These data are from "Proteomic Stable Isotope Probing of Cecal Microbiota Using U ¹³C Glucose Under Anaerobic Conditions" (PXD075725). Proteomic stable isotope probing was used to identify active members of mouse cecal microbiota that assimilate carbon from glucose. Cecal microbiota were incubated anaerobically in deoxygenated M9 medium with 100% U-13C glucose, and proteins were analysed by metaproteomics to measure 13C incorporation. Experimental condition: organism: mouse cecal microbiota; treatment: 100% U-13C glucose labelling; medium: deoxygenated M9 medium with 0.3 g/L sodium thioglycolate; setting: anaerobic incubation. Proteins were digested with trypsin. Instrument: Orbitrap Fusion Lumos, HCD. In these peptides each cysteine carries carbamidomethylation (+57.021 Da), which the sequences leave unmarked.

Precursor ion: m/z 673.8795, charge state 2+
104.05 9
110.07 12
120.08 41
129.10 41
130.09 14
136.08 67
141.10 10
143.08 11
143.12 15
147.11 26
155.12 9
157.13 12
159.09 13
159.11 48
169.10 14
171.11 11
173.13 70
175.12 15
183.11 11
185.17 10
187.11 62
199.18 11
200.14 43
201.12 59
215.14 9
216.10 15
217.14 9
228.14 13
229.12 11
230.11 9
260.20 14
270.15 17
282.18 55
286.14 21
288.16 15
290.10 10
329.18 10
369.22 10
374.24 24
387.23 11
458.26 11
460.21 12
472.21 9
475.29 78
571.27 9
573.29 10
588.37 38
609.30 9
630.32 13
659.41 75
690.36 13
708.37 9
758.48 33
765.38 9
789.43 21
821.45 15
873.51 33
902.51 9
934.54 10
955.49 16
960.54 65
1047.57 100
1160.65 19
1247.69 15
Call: VSLSSDVAITNLK
Conf.: near certain
Chemical formula: C58H103N15O21 | Calculated monoisotopic mass: 1345.7453 Da | Mass error: -0.6 ppm | Cleavages seen: 12 of 12 | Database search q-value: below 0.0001 | Residues the ladder does not order: none
Fragment ions: 129.10 [y1-18] | 130.09 [y1-17] | 143.12 [internal VA-28] | 147.11 [y1] | 159.11 [a2] | 169.10 [b2-18] | 171.11 [internal VA] | 173.13 [internal SL-28] | 183.11 [internal SL-18] | 187.11 [b2] | 200.14 [internal NL-28] | 201.12 [internal SL] | 215.14 [internal IT] | 216.10 [internal TN] | 228.14 [internal NL] | 260.20 [y2] | 270.15 [internal SLS-18] | 282.18 [b3-18] | 286.14 [internal DVA] | 288.16 [internal SLS] | 290.10 [internal SSD] | 329.18 [internal ITN] | 369.22 [b4-18] | 374.24 [y3] | 387.23 [b4] | 458.26 [y4-17] | 475.29 [y4] | 571.27 [b6-18] | 588.37 [y5] | 659.41 [y6] | 758.48 [y7] | 873.51 [y8] | 960.54 [y9] | 1047.57 [y10] | 1160.65 [y11] | 1247.69 [y12]